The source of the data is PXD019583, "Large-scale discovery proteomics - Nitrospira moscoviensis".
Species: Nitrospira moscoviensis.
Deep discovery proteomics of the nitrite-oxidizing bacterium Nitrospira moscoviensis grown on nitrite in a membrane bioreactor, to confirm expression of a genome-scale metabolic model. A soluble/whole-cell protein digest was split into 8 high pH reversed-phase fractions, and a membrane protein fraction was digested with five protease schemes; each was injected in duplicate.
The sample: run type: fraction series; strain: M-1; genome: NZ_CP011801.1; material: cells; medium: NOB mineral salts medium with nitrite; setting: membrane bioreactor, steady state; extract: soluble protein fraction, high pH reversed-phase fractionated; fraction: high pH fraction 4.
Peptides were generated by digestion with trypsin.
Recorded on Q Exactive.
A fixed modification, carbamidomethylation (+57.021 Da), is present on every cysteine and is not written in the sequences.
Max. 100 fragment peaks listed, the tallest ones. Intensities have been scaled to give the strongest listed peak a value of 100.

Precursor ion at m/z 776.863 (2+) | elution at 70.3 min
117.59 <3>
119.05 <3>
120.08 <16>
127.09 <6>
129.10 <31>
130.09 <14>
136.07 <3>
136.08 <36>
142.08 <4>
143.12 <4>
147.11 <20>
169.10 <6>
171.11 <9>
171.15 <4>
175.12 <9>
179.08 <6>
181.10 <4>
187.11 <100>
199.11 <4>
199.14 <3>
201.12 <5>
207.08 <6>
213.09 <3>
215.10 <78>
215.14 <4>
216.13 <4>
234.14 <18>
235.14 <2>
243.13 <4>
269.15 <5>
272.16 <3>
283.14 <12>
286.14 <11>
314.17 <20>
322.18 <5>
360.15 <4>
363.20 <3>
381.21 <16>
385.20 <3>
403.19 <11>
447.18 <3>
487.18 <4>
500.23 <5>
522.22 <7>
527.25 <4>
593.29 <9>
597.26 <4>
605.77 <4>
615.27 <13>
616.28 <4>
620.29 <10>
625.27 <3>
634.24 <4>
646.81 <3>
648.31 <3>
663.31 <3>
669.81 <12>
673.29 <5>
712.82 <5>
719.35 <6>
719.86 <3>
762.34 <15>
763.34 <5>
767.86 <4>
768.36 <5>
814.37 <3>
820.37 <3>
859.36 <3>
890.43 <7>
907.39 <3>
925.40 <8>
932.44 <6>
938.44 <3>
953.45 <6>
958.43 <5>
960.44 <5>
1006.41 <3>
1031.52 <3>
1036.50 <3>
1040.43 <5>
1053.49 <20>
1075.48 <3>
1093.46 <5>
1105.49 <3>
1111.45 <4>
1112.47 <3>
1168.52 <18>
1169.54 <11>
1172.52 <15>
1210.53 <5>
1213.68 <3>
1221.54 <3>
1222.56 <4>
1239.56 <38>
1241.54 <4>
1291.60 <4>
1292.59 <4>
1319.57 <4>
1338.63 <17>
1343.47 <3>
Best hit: DVVADYKFPDFSK with a sodium ion in place of a proton (+21.982 Da) (unlocalised)
Confidence: highly likely, 90%
Runners-up: nothing close
Fragment assignments: 147.11 is y1+ | 234.14 is y2+ | 381.21 is y3+ | 615.27 is y5+ | 762.34 is y6+ | 890.43 is y7+ | 1053.49 is y8+ | 527.25 is y8++ | 1168.52 is y9+ | 1239.56 is y10+ | 620.29 is y10++ | 1338.63 is y11+ | 669.81 is y11++ | 719.35 is y12++ | 215.10 is b2+ | 314.17 is b3+ | 385.20 is b4+ | 500.23 is b5+ | 663.31 is b6+ | 938.44 is b8+ | 1172.52 is b10+ | 1319.57 is b11+ | 129.10 is y1-H2O+ | 130.09 is y1-NH3+ | 216.13 is y2-H2O+ | 363.20 is y3-H2O+ | 597.26 is y5-H2O+ | 1221.54 is y10-H2O+ | 1222.56 is y10-NH3+ | 187.11 is a2+ | 767.86 is parent-H2O++ | 768.36 is parent-NH3++ | 143.12 is int VA-CO | 171.11 is int VA | 171.15 is int VV-CO | 199.14 is int VV | 286.14 is int VAD | 120.08 is imm(F) | 136.08 is imm(Y)